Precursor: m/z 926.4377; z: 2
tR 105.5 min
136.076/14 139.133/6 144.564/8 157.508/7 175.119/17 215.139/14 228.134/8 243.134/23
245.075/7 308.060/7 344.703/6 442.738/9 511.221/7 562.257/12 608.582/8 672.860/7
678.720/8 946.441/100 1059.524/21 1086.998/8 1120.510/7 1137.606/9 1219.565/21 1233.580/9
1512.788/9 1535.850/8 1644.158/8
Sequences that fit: {"LELNYC(cam)IPMGVQSGDR": "90%"}
Chemical formula: C78H126N22O26S2
Precursor mass error: -2.5 ppm
Explained intensity: 62%
Bond coverage: 6 of 15
Neutral mass: 1850.861 Da
Stretches of unproven order: L1-E2, L3-Y5, P8-V11, Q12-D15
Peak identities:
ion	m/z
y1	175.119
y5	562.257
y9	946.441
y10	1059.524
y11	1219.565
b2	243.134
a2	215.139
int. LN	228.134
Y immonium	136.076

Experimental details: Species: Dicentrarchus labrax. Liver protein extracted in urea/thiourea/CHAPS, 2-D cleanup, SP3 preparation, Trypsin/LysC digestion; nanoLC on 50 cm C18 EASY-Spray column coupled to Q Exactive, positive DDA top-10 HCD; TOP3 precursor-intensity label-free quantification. The proteins underwent trypsin digestion. The instrument used was Q Exactive.